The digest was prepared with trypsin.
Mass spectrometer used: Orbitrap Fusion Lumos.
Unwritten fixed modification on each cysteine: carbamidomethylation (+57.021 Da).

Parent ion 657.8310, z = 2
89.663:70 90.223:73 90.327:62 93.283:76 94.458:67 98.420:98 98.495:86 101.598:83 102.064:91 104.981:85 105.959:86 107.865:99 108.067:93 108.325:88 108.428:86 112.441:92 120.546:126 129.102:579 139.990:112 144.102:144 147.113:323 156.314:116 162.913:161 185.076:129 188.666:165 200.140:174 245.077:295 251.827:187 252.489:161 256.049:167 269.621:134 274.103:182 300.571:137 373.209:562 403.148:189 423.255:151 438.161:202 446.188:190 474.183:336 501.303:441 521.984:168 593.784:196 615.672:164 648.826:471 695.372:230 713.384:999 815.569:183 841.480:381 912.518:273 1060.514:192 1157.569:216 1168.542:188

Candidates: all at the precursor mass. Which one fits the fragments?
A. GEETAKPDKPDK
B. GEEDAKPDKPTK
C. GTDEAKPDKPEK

Choose C, GTDEAKPDKPEK. b and y ions matched to peaks: 2 for A, 2 for B and 10 for C.

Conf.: 0.99
Ions assigned:
mz,ion
147.113,y_1
373.209,y_3
501.303,y_4
713.384,y_6
841.480,y_7
912.518,y_8
274.103,b_3
403.148,b_4
474.183,b_5
1168.542,b_11
129.102,y_1-H2O
695.372,y_6-H2O
446.188,a_5
648.826,p-H2O++
200.140,int. AK
245.077,int. DE